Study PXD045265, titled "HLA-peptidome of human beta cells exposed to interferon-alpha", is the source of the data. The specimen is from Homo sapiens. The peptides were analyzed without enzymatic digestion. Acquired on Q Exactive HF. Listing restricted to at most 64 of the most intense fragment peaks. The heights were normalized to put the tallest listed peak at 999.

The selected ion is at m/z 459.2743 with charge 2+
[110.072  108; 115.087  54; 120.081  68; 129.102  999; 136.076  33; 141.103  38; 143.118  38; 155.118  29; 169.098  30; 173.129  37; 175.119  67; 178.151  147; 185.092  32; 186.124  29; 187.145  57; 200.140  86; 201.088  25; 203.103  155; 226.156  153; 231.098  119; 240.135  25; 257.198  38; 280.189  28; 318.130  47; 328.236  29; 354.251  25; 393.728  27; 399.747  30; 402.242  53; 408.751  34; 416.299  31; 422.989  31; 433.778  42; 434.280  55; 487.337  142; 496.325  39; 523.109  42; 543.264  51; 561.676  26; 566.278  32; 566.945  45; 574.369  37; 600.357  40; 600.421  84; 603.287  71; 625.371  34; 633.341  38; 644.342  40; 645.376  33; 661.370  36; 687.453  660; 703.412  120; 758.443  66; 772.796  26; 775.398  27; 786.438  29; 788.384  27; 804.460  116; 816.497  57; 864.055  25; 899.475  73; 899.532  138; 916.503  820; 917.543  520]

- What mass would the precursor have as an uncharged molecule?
  916.534 Da, found by subtracting 1.00728 from the m/z and multiplying the difference by 2.

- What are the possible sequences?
  * TESLAKRI (99%)

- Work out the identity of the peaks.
  416.299 y3 | 487.337 y4 | 600.421 y5 | 687.453 y6 | 816.497 y7 | 408.751 y7(2+) | 231.098 b2 | 318.130 b3 | 393.728 b7(2+) | 399.747 y7-H2O(2+) | 203.103 a2 | 917.543 p

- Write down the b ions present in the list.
  b2, b3 and b7.

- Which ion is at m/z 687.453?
  m/z: 687.453 | Ion: y6 | Description: the last 6 residues (SLAKRI), charge 1+

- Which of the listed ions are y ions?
  y3, y4, y5, y6 and y7.